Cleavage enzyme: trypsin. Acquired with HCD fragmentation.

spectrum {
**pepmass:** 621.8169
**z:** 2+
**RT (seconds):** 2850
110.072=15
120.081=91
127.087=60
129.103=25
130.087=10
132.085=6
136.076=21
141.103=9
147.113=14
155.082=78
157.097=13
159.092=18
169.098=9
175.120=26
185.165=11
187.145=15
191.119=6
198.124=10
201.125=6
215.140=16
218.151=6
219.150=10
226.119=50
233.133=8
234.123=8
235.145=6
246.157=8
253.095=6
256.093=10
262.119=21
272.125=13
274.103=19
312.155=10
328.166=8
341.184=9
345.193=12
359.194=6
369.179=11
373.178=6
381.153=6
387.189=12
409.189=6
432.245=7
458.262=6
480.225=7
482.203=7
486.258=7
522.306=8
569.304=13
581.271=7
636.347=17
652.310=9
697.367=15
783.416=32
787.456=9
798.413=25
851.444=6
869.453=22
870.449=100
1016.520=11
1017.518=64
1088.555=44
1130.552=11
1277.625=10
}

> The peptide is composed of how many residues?
Residues: 11.

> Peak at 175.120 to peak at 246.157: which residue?
The spacing of 71.037 matches alanine (A), whose residue mass is 71.037.

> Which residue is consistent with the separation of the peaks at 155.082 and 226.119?
The gap equals 71.037 and corresponds to alanine (A), which has a residue mass of 71.037.

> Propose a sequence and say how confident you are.
GPAFSFNYIAR
Probability correct: 0.99

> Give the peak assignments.
- F immonium, 120.081
- a2, 127.087
- Y immonium, 136.076
- int PA-CO, 141.103
- b2, 155.082
- int PA, 169.098
- y1, 175.120
- a3, 198.124
- b3, 226.119
- int FN-CO, 234.123
- y2, 246.157
- int FN, 262.119
- y4, 522.306
- y5, 636.347
- y6, 783.416
- y7, 870.449
- y8, 1017.518
- y9, 1088.555
Likely co-fragmented peptide: VGDTLVFNFATGAHDVAK/3 at m/z 621.32, with y1 147.113, b2 157.097, y2 218.151, b3 272.125, y4 432.245, b5 486.258, y5 569.304, y7 697.367, y8 798.413, y9 869.453, y10 1016.520, y12 1277.625